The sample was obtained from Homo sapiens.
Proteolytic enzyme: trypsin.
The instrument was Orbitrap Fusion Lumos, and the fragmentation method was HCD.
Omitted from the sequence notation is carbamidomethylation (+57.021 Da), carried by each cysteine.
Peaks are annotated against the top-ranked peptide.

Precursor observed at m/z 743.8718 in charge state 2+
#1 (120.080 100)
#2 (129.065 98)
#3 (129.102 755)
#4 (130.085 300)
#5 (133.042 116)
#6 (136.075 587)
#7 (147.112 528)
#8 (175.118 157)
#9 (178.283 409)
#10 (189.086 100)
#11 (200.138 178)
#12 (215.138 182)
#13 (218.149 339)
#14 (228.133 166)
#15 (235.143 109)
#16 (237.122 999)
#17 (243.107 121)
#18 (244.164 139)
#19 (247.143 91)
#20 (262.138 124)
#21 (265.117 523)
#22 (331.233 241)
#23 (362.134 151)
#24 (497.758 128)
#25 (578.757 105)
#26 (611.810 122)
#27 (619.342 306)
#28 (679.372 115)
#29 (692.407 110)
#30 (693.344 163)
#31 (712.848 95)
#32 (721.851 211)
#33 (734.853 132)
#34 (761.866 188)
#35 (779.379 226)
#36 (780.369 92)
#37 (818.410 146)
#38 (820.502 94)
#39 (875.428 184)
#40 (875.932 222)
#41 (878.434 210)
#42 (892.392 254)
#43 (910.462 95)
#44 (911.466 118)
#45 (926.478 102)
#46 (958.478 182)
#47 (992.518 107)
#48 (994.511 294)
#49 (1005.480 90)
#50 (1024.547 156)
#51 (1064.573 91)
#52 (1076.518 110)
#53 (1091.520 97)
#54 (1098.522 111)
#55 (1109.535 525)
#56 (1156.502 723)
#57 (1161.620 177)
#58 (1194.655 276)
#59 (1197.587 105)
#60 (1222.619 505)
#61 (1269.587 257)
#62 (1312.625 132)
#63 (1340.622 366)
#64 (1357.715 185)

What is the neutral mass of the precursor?
The calculation (m/z − 1.00728) × 2 returns 1485.729 Da.

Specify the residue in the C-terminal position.
Lysine, symbol K.

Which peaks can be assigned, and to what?
147.112 y1 +K; 218.149 y2 +A; 331.233 y3 +L; 994.511 y8; 497.758 y8^2; 1109.535 y9 +D; 1222.619 y10 +L; 611.810 y10^2; 693.344 y11^2 +Y; 265.117 b2 +TY; 1156.502 b9; 578.757 b9^2; 1269.587 b10 +L; 1340.622 b11 +A; 129.102 y1-H2O; 130.085 y1-NH3; 200.138 y2-H2O; 1091.520 y9-H2O; 237.122 a2; 1312.625 a11; 120.080 immonium F; 136.075 immonium Y

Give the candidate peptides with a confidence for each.
1. TYLDMNRFDLAK: almost certain

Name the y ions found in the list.
y1, y2, y3, y8, y9, y10 and y11.